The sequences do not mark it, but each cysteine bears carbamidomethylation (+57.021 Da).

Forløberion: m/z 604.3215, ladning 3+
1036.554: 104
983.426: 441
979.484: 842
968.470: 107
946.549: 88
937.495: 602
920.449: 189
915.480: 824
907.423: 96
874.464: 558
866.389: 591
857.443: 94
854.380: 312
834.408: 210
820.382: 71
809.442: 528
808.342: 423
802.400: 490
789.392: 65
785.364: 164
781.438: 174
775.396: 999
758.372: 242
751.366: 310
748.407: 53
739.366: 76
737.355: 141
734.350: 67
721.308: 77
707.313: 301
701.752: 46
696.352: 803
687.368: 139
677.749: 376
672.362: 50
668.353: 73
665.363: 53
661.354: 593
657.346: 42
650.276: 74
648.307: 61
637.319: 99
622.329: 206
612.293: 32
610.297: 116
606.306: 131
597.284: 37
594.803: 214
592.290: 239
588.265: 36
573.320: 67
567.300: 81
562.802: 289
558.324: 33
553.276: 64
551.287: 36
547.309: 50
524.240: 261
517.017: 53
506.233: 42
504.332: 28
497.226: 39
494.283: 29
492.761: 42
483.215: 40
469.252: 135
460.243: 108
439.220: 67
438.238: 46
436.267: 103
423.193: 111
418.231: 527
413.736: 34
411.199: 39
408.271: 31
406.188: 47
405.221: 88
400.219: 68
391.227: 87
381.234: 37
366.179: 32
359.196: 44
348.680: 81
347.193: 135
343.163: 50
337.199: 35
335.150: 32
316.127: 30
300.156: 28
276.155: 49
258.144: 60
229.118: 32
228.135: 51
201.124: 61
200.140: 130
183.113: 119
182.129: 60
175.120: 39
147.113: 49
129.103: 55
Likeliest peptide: KAHVMEIQVNGGSIAEK (0.99)
Modifications: none
Chemical formula: C77H131N23O25S
Theoretical neutral mass: 1809.9407 Da
Precursor mass error: +1.1 ppm
Intensity explained: 37%
Bonds covered: 12 of 16
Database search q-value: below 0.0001
Protein match: 60S ribosomal protein L3, putative (BN1205_068250, B9PMX8)
Residues: 174-190
Taxon: Toxoplasma gondii
Neutral mass: 1809.943 Da
Ion assignments:
y1-H2O: 129.103
y1: 147.113
b2-H2O: 182.129
b2-NH3: 183.113
b2: 200.140
y2-H2O: 258.144
y2: 276.155
int. NGGS: 316.127
b3: 337.199
y3: 347.193
b6^2: 348.680
b7^2: 405.221
a4: 408.271
b4: 436.267
b8-H2O^2: 460.243
b8^2: 469.252
y10-H2O^2: 492.761
y5: 547.309
y7: 661.354
a6: 668.353
b6: 696.352
y8-NH3: 758.372
y8: 775.396
a7: 781.438
b7: 809.442
y9-NH3: 857.443
y9: 874.464
b8: 937.495
b9: 1036.554
Probable co-eluting peptide: QVLDNLTM(+15.99)EK [z=2] - b2 228.135, y3 423.193, y4 524.240, y5 637.319, y6 751.366, y7 866.389, y8 979.484

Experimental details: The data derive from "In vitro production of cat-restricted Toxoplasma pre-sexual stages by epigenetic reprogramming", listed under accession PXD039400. The study's record names Homo sapiens and Toxoplasma gondii RH. Sample conditions: strain: RH AP2XII-1 mAID / AP2XI-2 mAID; material: infected human foreskin fibroblast cells; genotype: AP2XII-1 and AP2XI-2 conditional double knockdown (auxin-inducible degron); treatment: indole-3-acetic acid (AP2 depletion); time: 48 h; medium: DMEM with 10% fetal bovine serum. Cleavage enzyme: trypsin. The spectra were recorded on Q Exactive HF.